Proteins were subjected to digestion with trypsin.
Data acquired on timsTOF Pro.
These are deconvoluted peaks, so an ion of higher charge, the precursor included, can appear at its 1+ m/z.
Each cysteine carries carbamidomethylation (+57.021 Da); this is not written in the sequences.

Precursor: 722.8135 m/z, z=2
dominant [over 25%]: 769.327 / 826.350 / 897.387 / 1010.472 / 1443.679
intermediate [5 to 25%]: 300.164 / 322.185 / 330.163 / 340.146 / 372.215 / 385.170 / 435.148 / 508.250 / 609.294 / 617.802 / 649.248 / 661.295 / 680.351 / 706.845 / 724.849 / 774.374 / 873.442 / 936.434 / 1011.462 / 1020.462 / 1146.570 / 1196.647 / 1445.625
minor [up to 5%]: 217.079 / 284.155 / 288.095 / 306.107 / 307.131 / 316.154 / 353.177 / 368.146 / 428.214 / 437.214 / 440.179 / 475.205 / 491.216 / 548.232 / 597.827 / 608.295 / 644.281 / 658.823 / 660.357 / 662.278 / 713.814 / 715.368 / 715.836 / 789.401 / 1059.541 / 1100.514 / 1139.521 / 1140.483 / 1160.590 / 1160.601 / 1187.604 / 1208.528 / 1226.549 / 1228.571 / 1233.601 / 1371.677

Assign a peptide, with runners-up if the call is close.
W[+31.9898]SELAGCTADFR
Conf.: fairly confident, 90%
Alternatives: none found

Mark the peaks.
826.350  y7+
897.387  y8+
1010.472  y9+
769.327  y6+
609.294  y5+
385.170  y6++
435.148  b3+
330.163  int. SEL
322.185  y2+
508.250  y4+
1226.549  y11+
288.095  b2-H2O+
437.214  y3+
1139.521  y10+
306.107  b2+
1208.528  y11-H2O+
491.216  y4-NH3+
713.814  precursor-H2O++
548.232  b4+

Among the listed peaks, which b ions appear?
b2, b3 and b4.

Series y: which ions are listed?
y2, y3, y4, y5, y6, y7, y8, y9, y10 and y11.